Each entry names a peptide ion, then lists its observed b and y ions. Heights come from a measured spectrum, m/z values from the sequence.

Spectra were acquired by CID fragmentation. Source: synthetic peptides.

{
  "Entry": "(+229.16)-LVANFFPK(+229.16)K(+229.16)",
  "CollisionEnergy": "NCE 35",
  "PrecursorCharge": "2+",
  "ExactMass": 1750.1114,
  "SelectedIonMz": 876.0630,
  "mz": [343.254,376.276,442.323,489.331,513.360,562.865,619.887,627.403,655.405,688.429,704.939,733.534,774.471,830.586,921.540,977.655,1018.592,1124.723,1238.766,1309.803,1375.850,1408.872],
  "I": [23,15,26,5,20,3,7,31,9,12,21,7,46,100,48,47,1,21,27,39,9,27],
  "assignment": ["b(1)","y(1)","b(2)","y(4)++","b(3)","y(5)++","y(6)++","b(4)","y(7)++","b(8)++","y(8)++","y(2)","b(5)","y(3)","b(6)","y(4)","b(7)","y(5)","y(6)","y(7)","b(8)","y(8)"]
}

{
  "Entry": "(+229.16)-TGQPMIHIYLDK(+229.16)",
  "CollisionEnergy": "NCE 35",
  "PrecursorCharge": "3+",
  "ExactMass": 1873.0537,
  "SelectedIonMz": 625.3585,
  "mz": [376.276,440.771,491.303,497.771,509.300,516.298,554.313,565.842,604.387,613.351,631.362,635.844,679.889,692.386,744.391,749.900,767.450,857.475,880.534,994.534,1017.593],
  "I": [26,4,19,100,11,11,40,3,33,6,1,13,3,12,14,24,67,27,21,6,4],
  "assignment": ["y(1)","y(5)++","y(2)","b(7)++","y(6)++","b(3)","b(8)++","y(7)++","y(3)","b(4)","y(8)++","b(9)++","y(9)++","b(10)++","b(5)","b(11)++","y(4)","b(6)","y(5)","b(7)","y(6)"]
}

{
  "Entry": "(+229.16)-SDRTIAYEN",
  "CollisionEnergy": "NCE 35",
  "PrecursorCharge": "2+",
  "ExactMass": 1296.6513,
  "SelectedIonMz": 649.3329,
  "mz": [317.202,345.193,401.735,425.167,432.229,437.253,496.204,518.785,583.306,588.330,609.288,689.378,802.462,866.437,873.499,1036.562,1165.605],
  "I": [2,4,7,1,22,9,1,15,100,4,2,1,4,16,6,4,3],
  "assignment": ["b(1)","b(4)++","b(5)++","y(3)","b(2)","b(6)++","y(4)","b(7)++","b(8)++","b(3)","y(5)","b(4)","b(5)","y(7)","b(6)","b(7)","b(8)"]
}

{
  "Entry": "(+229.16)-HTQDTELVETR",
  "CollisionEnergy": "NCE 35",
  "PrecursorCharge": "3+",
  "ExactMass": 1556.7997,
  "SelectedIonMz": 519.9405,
  "mz": [175.119,234.642,252.642,276.167,298.671,309.184,356.185,367.229,373.706,405.209,406.709,424.230,468.277,471.230,481.743,504.278,527.772,545.772,577.306,596.335,617.362,641.827,692.351,711.362,746.404,812.410,847.452,941.453,962.479,1054.537],
  "I": [11,4,2,33,13,4,32,12,2,30,24,8,11,100,9,70,30,3,14,11,48,18,21,9,21,15,11,9,10,2],
  "assignment": ["y(1)","b(2)++","y(4)++","y(2)","b(3)++","y(5)++","b(4)++","b(1)","y(6)++","y(3)","b(5)++","y(7)++","b(2)","b(6)++","y(8)++","y(4)","b(7)++","y(9)++","b(8)++","b(3)","y(5)","b(9)++","b(10)++","b(4)","y(6)","b(5)","y(7)","b(6)","y(8)","b(7)"]
}

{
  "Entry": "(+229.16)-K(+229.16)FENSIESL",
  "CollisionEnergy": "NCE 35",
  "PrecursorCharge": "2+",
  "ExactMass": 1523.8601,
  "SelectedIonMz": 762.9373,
  "mz": [489.295,532.811,587.428,589.353,653.874,662.336,697.390,734.497,863.539,977.582,1064.614,1177.698,1306.741],
  "I": [12,28,7,30,100,2,75,4,4,3,3,6,2],
  "assignment": ["b(4)++","b(5)++","b(1)","b(6)++","b(7)++","y(6)","b(8)++","b(2)","b(3)","b(4)","b(5)","b(6)","b(7)"]
}

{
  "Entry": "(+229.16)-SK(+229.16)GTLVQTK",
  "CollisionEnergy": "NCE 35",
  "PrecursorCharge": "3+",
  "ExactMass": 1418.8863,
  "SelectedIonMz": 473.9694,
  "mz": [147.113,188.613,248.160,294.689,317.202,337.734,345.213,366.244,373.724,376.219,416.768,522.845,552.353,586.874,588.372,637.398,674.460,689.419,731.482,746.441,1044.682],
  "I": [3,2,19,16,6,4,6,4,4,89,29,61,3,100,28,31,1,1,2,2,1],
  "assignment": ["y(1)","y(3)++","y(2)","y(5)++","b(1)","b(2)++","y(6)++","b(3)++","y(7)++","y(3)","b(4)++","b(6)++","y(8)++","b(7)++","y(5)","b(8)++","b(2)","y(6)","b(3)","y(7)","b(6)"]
}

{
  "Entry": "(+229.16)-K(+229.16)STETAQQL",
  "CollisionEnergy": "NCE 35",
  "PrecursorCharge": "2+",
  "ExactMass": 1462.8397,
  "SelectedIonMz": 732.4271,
  "mz": [260.160,388.219,452.779,503.303,538.821,560.304,587.428,602.851,666.880,674.460,689.346,904.550,1005.598,1076.635,1204.694],
  "I": [1,1,9,8,13,2,5,54,100,3,3,7,4,8,11],
  "assignment": ["y(2)","y(3)","b(4)++","b(5)++","b(6)++","y(5)","b(1)","b(7)++","b(8)++","b(2)","y(6)","b(4)","b(5)","b(6)","b(7)"]
}